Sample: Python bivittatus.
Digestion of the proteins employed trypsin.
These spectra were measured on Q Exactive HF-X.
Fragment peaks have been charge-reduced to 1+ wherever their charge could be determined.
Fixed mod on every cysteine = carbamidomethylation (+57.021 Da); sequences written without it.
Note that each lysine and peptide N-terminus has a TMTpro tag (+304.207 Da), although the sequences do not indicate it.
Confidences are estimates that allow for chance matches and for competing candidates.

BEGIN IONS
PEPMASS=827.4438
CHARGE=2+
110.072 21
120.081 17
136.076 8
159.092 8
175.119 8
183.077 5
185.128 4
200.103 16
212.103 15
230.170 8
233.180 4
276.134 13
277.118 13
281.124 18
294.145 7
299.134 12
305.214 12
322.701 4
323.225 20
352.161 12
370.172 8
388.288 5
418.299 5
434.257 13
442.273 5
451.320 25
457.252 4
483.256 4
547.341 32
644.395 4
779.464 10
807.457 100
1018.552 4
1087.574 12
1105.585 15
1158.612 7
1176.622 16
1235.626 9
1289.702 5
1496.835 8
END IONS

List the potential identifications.
ELPYPNSAIAQF [very strong, 99%]

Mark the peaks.
120.081 → immonium F
136.076 → immonium Y
185.128 → AI internal
200.103 → AQ internal
212.103 → PN internal
276.134 → y(2)-18
277.118 → y(2)-17
281.124 → PNS-18 internal
294.145 → y(2)
299.134 → PNS internal
305.214 → whole tag
370.172 → PNSA internal
434.257 → b(1)
483.256 → PNSAI internal
547.341 → b(2)
644.395 → b(3)
779.464 → a(4)
807.457 → b(4)
1018.552 → b(6)
1087.574 → b(7)-18
1105.585 → b(7)
1158.612 → b(8)-18
1176.622 → b(8)
1289.702 → b(9)

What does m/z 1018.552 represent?
The identity of the m/z 1018.552 peak is b(6): the first 6 residues (ELPYPN), charge 1+.

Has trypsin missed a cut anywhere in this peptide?
No site was missed.